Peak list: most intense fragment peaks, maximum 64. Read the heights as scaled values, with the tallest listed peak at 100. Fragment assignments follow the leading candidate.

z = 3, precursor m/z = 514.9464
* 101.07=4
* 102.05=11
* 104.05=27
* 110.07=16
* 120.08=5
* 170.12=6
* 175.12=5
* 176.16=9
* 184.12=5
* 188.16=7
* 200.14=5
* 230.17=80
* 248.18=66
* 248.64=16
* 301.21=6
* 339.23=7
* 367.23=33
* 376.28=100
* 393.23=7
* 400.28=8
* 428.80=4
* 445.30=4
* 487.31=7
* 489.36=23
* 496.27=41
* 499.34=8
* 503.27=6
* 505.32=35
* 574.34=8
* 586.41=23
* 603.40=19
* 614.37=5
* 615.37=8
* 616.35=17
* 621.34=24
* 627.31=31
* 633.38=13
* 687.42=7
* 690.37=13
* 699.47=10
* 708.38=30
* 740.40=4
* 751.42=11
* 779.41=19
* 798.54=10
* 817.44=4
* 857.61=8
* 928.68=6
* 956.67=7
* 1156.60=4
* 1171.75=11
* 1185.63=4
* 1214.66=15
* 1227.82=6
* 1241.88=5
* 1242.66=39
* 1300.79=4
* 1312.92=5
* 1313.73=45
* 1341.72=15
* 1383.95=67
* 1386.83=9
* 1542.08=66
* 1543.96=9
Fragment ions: 376.28: y1 +K[TMT6plex], 505.32: y2 +E, 633.38: y3 +Q, 393.23: b1 +[TMT6plex]-Y, 621.34: b3 +LD, 708.38: b4 +S, 779.41: b5 +A, 487.31: y2-18, 615.37: y3-18, 616.35: y3-17, 817.44: y5-18, 690.37: b4-18, 751.42: a5, 101.07: immonium Q, 102.05: immonium E, 104.05: immonium M, 230.17: tag ion
Top candidate: [TMT6plex]-YLDSAMQEK[TMT6plex]
Est. probability: 0.99
Competing matches: n/a
Mods: a TMT 6/10/11-plex tag on the N-terminus and a TMT 6/10/11-plex tag on K9 | Chemical formula: C62[13C]8H113N13[15N]2O21S | Calculated monoisotopic mass: 1541.8165 Da | Precursor mass error: +0.5 ppm | Bonds covered: 7 of 8 | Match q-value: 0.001 | Protein match: Chloride intracellular channel protein 3 (CLIC3, O95833) | Taxon: Homo sapiens | Residues the ladder does not order: L2-D3

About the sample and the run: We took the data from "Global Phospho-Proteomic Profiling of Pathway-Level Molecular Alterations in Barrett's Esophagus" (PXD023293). Organism of origin: Homo sapiens. The protease used was trypsin. The instrument in this experiment was Q Exactive HF-X. Fragments with a clear isotope pattern were recalculated as singly charged ions.